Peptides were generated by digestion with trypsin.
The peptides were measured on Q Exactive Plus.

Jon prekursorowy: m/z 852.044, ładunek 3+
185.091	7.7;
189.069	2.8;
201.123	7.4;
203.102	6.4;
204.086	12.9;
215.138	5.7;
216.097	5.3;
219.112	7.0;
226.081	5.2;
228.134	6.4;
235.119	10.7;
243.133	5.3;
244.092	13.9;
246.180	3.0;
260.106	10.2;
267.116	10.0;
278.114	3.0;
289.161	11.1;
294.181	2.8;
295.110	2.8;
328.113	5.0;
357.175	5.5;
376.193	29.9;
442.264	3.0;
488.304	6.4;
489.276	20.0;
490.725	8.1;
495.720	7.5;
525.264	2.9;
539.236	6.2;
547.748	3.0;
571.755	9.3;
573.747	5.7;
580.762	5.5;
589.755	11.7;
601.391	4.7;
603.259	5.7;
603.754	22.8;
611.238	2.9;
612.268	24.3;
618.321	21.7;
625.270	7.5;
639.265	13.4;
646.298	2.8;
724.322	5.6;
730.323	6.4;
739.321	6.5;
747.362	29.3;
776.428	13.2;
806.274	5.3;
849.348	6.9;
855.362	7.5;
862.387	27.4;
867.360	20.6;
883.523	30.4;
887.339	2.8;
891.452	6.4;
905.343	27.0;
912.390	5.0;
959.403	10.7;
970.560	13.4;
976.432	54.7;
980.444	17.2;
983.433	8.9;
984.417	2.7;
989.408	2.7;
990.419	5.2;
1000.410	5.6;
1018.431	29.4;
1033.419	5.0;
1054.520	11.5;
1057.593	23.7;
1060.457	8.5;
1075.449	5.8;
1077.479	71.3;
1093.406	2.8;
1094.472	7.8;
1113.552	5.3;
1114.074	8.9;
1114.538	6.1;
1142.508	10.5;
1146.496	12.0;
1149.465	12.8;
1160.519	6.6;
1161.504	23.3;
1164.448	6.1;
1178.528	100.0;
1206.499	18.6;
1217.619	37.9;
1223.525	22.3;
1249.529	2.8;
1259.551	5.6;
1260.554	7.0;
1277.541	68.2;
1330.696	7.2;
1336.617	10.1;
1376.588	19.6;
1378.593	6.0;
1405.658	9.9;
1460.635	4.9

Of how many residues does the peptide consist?
23 residues in total.

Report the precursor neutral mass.
That works out to 2553.110 Da: (m/z − 1.00728) × 3.

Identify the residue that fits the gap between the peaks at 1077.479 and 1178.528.
The interval measures 101.049 and matches threonine (T), residue mass 101.048.

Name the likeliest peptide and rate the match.
YMN(deam)GHSDVIMGAVTTNDEELSNR, 90%

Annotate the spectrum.
1178.528 is y10, 1077.479 is y9, 1277.541 is b12, 976.432 is y8, 376.193 is y3, 1018.431 is b9, 747.362 is y6, 862.387 is y7, 905.343 is b8, 1161.504 is y10-NH3, 603.754 is b11++, 618.321 is y5, 489.276 is y4, 1376.588 is b13, 1206.499 is b11, 639.265 is b12++, 1149.465 is b10, 289.161 is y2, 959.403 is y8-NH3, 260.106 is internal MGA, 267.116 is a2, 1405.658 is y13, 1060.457 is y9-NH3, 185.091 is internal TT-H2O, 201.123 is internal VT, 1260.554 is y11-NH3, 1160.519 is y10-H2O, 739.321 is b14++, 228.134 is internal GAV, 203.102 is internal TT, 539.236 is y9++, 215.138 is internal EL-CO, 1000.410 is b9-H2O, 580.762 is y10-H2O++, 806.274 is b7, 243.133 is internal EL, 216.097 is internal TN, 1033.419 is b19++, 1249.529 is a12, 189.069 is internal MG, 295.110 is b2, 887.339 is b8-H2O